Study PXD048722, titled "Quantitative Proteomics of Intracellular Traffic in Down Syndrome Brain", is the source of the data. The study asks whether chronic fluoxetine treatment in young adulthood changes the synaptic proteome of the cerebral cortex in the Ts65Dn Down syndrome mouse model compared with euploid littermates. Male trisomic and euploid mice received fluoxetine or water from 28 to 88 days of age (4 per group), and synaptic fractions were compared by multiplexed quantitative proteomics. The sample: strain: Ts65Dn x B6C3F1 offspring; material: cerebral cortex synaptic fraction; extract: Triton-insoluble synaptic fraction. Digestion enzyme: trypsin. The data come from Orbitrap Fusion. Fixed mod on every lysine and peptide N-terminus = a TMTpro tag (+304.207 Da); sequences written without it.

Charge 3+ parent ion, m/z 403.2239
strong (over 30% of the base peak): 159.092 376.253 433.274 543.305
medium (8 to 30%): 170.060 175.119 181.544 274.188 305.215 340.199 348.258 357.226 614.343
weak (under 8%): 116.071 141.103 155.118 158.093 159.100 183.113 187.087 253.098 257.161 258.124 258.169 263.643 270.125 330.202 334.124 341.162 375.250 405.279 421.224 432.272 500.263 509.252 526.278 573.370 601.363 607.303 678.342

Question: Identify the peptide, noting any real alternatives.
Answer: AGPAWM[Oxidation]VR [almost certain, 99%]

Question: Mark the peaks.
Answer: 433.274 (b2), 376.253 (b1), 543.305 (y4-64), 159.092 (W immonium), 614.343 (y5-64), 175.119 (y1), 357.226 (y3-64), 305.215 (tag ion), 348.258 (a1), 274.188 (y2), 158.093 (y1-17), 573.370 (a4), 257.161 (y2-17), 405.279 (a2), 421.224 (y3), 607.303 (y4), 601.363 (b4), 258.124 (int AW), 334.124 (int WM[Oxidation]), 678.342 (y5)